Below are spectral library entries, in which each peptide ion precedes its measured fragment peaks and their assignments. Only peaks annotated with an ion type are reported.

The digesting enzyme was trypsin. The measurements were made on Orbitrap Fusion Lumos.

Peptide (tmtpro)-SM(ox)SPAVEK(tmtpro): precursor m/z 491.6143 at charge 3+
169.097=1162 <int(PA)>,
281.680=918 <y2-H2O++>,
305.214=1079 <cleaved tag>,
392.247=1730 <b1>,
451.320=7228 <y1>,
475.282=552 <b2-CH4SO>,
539.282=2902 <b2>,
562.354=883 <y2-H2O>,
580.363=9156 <y2>,
598.318=1127 <a3>,
608.304=4004 <b3-H2O>,
626.314=10000 <b3>,
679.432=3719 <y3>,
730.404=1243 <b5-CH4SO>,
750.470=1670 <y4>,
766.410=1319 <a5>,
794.404=4384 <b5>
Assignment confidence: 0.99

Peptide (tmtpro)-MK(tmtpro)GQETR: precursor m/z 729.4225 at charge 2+
175.119=1901 <y1>,
276.166=6985 <y2>,
305.216=874 <cleaved tag>,
436.255=1234 <b1>,
590.289=1354 <y5>,
591.846=926 <b5++>,
642.367=773 <b6++>,
720.418=1795 <precursor-H2O++>,
720.911=10000 <precursor-NH3++>,
868.557=691 <b2>,
1022.591=1178 <y6>,
1053.636=930 <b4>,
1154.687=901 <a5>,
1182.682=3634 <b5>
Assignment confidence: 0.99

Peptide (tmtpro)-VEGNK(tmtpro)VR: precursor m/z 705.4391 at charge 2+
175.119=1700 <y1>,
274.187=950 <y2>,
305.214=733 <cleaved tag>,
376.289=969 <a1>,
404.284=2598 <b1>,
439.281=1815 <y5++>,
533.327=1010 <b2>,
568.852=837 <b5++>,
590.349=754 <b3>,
618.380=954 <b6++>,
687.366=770 <b4-NH3>,
696.441=934 <precursor-H2O++>,
696.927=10000 <precursor-NH3++>,
860.525=843 <y5-NH3>,
877.551=4178 <y5>,
1006.595=2860 <y6>,
1136.693=1243 <b5>
Assignment confidence: 0.99